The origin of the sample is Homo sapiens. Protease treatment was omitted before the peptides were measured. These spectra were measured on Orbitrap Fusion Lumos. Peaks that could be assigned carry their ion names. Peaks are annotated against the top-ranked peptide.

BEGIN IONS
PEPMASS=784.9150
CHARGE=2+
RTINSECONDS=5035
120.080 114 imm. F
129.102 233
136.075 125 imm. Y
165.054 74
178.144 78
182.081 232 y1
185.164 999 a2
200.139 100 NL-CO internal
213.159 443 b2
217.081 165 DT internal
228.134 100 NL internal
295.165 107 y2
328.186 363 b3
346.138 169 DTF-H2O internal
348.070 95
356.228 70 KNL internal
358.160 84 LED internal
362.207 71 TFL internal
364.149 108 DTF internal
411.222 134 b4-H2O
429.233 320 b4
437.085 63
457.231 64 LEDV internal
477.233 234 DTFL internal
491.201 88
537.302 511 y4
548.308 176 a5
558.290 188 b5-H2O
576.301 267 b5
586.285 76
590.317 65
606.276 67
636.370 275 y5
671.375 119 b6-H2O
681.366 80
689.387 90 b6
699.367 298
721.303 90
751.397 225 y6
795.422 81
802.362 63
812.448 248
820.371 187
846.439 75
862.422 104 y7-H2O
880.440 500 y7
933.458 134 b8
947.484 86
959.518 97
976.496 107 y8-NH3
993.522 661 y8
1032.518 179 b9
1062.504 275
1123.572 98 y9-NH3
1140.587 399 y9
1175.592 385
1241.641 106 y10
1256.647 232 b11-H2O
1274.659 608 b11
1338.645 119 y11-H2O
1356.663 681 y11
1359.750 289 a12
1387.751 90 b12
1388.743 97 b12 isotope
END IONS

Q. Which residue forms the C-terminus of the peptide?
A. Tyrosine (Y)

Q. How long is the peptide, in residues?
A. Residue count: 13.

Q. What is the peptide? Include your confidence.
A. LVDTFLEDVKNLY - 0.99

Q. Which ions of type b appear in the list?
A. b2, b3, b4, b5, b6, b8, b9, b11 and b12.